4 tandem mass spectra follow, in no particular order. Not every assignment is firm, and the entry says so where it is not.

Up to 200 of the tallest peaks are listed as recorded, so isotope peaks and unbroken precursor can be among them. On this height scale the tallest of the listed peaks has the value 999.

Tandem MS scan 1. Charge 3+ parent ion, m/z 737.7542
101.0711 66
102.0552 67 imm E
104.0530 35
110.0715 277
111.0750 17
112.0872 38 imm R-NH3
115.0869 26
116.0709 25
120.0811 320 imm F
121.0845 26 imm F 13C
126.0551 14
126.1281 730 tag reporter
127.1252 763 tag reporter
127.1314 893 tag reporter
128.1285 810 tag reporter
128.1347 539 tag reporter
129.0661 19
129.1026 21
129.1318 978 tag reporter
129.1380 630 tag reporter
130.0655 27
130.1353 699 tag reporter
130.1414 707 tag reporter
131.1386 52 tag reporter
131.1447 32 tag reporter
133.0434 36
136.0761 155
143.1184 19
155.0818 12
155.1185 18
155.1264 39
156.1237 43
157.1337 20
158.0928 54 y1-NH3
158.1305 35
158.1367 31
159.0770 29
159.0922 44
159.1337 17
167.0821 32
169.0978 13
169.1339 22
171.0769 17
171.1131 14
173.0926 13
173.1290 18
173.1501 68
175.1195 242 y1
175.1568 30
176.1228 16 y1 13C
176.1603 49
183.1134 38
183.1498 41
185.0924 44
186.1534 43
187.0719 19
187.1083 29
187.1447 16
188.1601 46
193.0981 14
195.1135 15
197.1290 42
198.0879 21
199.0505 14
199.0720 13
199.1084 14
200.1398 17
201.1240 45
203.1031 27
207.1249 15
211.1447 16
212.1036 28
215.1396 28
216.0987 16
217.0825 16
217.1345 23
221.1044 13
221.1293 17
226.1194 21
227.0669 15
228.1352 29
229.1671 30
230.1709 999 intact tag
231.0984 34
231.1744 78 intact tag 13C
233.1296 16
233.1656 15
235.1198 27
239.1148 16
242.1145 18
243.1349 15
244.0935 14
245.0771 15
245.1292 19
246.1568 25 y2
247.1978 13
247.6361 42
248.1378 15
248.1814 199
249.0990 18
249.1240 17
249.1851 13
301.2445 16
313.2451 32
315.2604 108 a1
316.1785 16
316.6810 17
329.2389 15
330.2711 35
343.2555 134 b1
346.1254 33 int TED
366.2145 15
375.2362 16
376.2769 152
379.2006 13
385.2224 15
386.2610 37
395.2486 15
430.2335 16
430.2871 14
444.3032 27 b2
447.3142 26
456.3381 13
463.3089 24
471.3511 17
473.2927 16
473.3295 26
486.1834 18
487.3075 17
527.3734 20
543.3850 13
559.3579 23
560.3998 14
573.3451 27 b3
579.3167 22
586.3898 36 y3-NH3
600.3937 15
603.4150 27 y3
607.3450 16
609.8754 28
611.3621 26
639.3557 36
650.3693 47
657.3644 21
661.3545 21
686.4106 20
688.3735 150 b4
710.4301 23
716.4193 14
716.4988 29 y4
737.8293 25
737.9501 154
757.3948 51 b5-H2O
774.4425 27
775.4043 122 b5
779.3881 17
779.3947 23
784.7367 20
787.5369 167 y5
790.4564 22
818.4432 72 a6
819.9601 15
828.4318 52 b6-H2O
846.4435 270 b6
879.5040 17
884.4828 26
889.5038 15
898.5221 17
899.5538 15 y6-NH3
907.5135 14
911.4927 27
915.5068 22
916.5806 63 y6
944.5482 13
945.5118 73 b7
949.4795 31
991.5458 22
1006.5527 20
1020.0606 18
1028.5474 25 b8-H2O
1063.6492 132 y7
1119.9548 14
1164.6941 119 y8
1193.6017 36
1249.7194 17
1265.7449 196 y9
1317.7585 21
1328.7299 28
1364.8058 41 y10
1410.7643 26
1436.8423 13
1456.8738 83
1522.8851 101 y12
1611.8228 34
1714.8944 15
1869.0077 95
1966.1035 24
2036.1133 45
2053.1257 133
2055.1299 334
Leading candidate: (+229.16)-ITEDSAVTTFEALK(+229.16)AR as its M+1 isotope [firm]
Modified residues: a TMT 6/10/11-plex tag on the N-terminus and a TMT 6/10/11-plex tag on K14
Intensity explained: 68%
Organism: Homo sapiens

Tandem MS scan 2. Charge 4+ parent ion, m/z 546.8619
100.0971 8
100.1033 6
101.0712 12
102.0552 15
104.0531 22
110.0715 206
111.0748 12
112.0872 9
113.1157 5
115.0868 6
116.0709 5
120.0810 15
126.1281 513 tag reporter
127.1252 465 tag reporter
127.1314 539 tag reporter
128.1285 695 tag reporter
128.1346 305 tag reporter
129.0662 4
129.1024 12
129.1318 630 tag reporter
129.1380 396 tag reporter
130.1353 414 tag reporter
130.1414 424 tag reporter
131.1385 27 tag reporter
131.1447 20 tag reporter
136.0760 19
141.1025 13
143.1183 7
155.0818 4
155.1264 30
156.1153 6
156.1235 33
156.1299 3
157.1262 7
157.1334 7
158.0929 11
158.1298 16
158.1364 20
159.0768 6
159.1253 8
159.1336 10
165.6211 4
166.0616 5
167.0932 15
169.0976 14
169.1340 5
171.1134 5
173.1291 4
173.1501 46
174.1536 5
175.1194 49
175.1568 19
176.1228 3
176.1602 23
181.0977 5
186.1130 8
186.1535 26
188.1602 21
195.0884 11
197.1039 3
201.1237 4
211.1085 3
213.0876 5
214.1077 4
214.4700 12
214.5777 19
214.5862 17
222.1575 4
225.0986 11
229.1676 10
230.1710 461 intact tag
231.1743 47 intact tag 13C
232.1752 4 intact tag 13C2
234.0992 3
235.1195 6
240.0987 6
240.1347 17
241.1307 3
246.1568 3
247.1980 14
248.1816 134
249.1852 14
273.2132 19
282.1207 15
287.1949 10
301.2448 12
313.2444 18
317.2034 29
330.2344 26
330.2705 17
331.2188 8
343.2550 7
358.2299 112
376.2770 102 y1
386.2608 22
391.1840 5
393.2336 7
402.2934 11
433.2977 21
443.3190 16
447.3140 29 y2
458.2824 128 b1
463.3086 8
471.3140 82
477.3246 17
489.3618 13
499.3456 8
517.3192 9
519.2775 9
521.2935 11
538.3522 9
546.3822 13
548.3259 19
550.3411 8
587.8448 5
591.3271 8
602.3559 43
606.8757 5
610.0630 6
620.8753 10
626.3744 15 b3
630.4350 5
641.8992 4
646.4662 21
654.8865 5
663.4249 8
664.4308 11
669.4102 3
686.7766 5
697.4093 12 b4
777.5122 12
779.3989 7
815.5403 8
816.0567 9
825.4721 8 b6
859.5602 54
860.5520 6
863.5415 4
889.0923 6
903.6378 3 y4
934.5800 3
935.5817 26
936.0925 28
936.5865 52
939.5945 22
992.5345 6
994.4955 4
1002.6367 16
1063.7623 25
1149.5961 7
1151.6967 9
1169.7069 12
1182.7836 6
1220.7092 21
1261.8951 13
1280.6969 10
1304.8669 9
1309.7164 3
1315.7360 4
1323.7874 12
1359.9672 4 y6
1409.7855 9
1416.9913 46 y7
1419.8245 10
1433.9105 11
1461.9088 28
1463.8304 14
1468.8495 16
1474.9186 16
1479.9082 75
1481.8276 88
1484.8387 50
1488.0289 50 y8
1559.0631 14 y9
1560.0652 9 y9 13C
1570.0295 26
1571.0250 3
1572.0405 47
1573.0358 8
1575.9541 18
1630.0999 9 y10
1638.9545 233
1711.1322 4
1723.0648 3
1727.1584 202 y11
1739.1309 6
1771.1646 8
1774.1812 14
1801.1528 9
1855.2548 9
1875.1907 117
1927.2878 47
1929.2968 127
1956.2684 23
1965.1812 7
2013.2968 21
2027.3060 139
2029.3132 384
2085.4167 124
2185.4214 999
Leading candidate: (+229.16)-K(+100.02)PAAAGVK(+229.16)K(+229.16)VAK(+229.16) [tentative]

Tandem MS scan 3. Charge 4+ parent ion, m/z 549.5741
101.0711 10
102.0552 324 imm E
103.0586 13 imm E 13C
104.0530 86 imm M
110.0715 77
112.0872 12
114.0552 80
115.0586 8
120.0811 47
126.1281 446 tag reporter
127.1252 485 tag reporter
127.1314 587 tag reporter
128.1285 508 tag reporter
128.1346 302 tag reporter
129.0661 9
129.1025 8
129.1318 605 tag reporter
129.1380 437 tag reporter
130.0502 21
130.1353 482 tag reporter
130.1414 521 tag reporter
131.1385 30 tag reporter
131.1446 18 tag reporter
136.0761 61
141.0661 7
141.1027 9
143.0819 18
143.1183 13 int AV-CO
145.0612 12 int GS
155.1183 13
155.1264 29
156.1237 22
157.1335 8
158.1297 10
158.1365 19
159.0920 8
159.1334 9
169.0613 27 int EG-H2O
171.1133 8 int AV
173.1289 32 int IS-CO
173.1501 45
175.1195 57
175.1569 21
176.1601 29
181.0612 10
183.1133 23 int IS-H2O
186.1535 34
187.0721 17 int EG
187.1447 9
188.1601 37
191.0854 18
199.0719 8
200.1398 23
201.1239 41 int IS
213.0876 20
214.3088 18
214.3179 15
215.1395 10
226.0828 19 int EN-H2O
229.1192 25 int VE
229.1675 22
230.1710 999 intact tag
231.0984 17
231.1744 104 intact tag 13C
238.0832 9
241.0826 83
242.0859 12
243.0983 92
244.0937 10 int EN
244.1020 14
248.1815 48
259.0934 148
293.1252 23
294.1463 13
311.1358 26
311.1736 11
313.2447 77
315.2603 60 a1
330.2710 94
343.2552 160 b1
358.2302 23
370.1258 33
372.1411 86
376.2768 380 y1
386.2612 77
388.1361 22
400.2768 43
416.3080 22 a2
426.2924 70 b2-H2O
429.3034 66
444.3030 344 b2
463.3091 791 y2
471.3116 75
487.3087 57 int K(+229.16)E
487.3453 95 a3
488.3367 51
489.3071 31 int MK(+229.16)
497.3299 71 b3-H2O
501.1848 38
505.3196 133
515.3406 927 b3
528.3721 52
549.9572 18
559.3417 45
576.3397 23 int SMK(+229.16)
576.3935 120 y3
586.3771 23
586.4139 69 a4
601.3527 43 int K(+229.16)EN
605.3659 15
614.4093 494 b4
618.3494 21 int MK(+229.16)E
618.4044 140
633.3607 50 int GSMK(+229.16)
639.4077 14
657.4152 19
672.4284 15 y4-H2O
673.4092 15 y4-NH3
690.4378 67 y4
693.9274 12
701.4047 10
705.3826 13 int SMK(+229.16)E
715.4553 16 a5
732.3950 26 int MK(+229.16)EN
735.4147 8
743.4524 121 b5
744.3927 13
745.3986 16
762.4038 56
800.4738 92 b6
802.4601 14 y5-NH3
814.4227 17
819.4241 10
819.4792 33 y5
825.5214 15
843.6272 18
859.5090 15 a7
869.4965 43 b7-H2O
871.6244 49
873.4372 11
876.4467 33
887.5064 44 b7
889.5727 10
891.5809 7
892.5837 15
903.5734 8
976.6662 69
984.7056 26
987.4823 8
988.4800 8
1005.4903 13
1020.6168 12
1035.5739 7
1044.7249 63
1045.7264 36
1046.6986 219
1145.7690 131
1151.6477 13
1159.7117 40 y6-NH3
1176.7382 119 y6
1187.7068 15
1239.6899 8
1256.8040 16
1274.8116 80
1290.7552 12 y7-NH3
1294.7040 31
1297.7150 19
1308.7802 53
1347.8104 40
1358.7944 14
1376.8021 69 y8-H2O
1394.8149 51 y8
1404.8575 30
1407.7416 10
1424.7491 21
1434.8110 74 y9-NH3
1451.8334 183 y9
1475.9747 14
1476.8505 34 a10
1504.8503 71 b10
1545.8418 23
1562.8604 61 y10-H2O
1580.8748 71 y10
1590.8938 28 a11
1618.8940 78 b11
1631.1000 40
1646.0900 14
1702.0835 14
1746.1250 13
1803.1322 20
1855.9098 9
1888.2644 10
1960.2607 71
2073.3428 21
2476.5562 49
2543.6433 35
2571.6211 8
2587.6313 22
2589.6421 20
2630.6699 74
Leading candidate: (+229.16)-LTAVEGSMK(+229.16)ENISK(+229.16) as its M+1 isotope [firm]
Modified residues: a TMT 6/10/11-plex tag on the N-terminus, a TMT 6/10/11-plex tag on K9 and a TMT 6/10/11-plex tag on K14
Intensity explained: 73%
Organism: Homo sapiens

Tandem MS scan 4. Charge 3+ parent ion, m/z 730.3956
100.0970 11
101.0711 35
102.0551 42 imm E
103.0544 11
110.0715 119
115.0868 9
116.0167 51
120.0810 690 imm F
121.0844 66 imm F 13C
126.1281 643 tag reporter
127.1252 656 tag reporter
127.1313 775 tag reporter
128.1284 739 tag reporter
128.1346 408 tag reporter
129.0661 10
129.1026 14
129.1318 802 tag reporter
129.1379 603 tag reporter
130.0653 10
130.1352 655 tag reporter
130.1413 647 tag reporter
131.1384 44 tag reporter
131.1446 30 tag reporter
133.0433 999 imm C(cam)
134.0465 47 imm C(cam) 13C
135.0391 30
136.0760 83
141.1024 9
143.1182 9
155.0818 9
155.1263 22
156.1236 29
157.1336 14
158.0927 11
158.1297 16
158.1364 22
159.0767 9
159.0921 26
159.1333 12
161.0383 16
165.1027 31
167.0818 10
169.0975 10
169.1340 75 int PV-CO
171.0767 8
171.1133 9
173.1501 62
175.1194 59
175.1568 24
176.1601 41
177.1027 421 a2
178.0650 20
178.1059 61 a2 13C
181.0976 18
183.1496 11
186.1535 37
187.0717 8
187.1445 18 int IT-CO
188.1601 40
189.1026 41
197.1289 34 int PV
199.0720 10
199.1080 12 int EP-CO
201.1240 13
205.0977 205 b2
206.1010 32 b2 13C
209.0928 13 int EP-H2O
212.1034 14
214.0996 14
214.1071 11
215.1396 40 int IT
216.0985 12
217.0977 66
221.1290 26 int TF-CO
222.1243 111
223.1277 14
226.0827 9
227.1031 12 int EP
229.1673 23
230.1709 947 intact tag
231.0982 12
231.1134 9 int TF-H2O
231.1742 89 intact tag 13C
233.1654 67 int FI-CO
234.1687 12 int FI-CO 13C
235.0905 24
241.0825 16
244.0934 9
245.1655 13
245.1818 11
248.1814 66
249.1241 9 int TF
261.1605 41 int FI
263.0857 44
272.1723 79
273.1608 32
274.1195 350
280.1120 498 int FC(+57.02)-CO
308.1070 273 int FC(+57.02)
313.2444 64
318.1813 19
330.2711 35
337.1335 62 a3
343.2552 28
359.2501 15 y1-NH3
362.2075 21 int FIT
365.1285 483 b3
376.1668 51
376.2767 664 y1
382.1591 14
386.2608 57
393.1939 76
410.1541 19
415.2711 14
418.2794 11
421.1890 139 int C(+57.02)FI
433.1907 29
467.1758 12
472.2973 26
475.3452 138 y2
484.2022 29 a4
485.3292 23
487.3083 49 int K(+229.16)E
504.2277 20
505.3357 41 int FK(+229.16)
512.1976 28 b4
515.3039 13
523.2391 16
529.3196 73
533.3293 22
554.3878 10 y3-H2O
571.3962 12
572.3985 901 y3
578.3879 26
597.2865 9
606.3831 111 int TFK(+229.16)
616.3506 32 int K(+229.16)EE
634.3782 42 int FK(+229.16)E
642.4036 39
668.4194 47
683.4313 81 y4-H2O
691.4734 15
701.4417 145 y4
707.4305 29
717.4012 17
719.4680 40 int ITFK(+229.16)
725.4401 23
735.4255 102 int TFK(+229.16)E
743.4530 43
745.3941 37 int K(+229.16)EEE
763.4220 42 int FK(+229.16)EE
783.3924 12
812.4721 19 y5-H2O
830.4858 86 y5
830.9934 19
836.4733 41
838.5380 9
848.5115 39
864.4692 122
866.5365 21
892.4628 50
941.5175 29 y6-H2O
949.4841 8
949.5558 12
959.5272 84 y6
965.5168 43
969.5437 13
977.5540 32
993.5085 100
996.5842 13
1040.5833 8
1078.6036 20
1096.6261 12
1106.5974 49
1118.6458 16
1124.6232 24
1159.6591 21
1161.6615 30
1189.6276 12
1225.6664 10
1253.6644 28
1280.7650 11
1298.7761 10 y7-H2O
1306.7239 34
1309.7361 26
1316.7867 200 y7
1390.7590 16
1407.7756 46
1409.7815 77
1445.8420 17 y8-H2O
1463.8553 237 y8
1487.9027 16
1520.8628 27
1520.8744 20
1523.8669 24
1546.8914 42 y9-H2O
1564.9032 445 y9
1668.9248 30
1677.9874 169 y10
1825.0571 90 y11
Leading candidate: GFC(+57.02)FITFK(+229.16)EEEPVK(+229.16) [firm]
Modified residues: carbamidomethylation on C3, a TMT 6/10/11-plex tag on K8 and a TMT 6/10/11-plex tag on K14
Intensity explained: 80%
Organism: Homo sapiens

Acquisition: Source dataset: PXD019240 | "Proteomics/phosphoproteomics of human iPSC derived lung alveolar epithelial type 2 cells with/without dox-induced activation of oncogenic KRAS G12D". Material from Homo sapiens was analysed. Digested with trypsin. Recorded on Q Exactive HF-X. The software merged each recognised isotope cluster into one peak at charge 1.